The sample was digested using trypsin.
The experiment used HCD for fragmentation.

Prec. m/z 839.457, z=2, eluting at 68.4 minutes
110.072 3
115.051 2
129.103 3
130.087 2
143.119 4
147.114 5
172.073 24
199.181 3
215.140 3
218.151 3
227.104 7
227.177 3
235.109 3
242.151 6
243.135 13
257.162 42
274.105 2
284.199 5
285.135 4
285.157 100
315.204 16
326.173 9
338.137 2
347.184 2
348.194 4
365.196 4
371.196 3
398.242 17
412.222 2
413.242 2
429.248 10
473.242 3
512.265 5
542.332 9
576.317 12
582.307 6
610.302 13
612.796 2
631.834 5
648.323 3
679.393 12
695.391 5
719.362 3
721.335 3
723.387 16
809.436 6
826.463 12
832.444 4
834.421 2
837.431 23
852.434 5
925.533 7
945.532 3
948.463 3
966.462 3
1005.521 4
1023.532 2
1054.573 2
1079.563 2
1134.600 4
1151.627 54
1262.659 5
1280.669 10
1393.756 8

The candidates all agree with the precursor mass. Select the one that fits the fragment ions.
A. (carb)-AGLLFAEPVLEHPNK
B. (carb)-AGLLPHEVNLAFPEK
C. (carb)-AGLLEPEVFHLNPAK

Option C, (carb)-AGLLEPEVFHLNPAK. Matched b and y ion counts: 8 for A, 7 for B and 17 for C.

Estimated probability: 99%
Assigned peaks: [(285.157, "b3"), (1151.627, "y10"), (257.162, "a3"), (172.073, "b2"), (398.242, "b4"), (723.387, "int. PEVFHL"), (315.204, "y3"), (610.302, "int. PEVFH"), (243.135, "int. LE"), (826.463, "y7"), (576.317, "y10 2+"), (679.393, "y6"), (429.248, "y4"), (1280.669, "y11"), (326.173, "int. PEV"), (542.332, "y5"), (1393.756, "y12"), (925.533, "y8"), (227.104, "int. EP"), (809.436, "y7-NH3"), (284.199, "int. GLL"), (147.114, "y1"), (1262.659, "y11-H2O"), (631.834, "y11-H2O 2+"), (512.265, "int. FHLN"), (365.196, "int. HLN"), (285.135, "int. FH"), (1134.600, "y10-NH3"), (110.072, "Imm-H"), (129.103, "y1-H2O"), (215.140, "int. LE-CO"), (199.181, "int. LL-CO"), (218.151, "y2"), (473.242, "int. PEVF"), (227.177, "int. LL"), (130.087, "y1-NH3"), (1054.573, "y9"), (115.051, "b1"), (413.242, "int. GLLE"), (412.222, "y4-NH3")]